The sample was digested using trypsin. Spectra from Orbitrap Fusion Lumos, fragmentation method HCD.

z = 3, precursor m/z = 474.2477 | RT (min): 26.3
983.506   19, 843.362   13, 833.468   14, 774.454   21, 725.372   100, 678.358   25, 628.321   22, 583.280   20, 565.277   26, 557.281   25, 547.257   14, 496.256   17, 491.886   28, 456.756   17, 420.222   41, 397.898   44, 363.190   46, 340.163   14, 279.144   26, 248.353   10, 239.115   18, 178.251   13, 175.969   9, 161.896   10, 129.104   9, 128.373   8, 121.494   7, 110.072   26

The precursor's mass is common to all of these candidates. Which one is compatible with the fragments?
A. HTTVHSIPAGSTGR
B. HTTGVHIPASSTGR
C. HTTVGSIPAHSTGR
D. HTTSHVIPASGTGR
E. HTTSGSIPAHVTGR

HTTVGSIPAHSTGR (C).

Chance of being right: 99%
Explained peaks: 110.072 -> immonium H; 239.115 -> b(2)+; 279.144 -> y(5)++; 340.163 -> b(3)+; 363.190 -> y(7)++; 420.222 -> y(4)+; 496.256 -> b(5)+; 557.281 -> y(5)+; 565.277 -> b(6)-H2O+; 583.280 -> b(6)+; 628.321 -> y(6)+; 678.358 -> b(7)-H2O+; 725.372 -> y(7)+; 983.506 -> b(10)-H2O+